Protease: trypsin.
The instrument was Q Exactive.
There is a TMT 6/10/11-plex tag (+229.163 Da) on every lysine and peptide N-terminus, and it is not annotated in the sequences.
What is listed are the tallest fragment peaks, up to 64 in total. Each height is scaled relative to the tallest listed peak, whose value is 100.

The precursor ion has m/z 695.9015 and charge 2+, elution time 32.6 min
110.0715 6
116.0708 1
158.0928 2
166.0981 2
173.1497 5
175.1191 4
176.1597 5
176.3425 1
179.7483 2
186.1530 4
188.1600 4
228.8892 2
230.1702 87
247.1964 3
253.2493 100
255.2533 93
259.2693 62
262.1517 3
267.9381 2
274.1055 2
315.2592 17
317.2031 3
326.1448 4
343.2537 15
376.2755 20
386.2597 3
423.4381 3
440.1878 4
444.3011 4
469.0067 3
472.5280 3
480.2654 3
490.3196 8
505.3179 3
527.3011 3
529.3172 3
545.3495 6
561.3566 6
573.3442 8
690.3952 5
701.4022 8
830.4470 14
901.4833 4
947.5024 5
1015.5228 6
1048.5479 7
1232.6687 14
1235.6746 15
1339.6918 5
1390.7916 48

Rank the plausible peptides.
LTEQEANK (confident, 99%)

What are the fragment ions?
ion	m/z
whole tag	230.1702
a1	315.2592
b1	343.2537
y1	376.2755
b2	444.3011
y2	490.3196
a3	545.3495
y3	561.3566
b3	573.3442
y4	690.3952
b4	701.4022
b5	830.4470
b6	901.4833
y6	947.5024
b7	1015.5228
y7	1048.5479
prec	1390.7916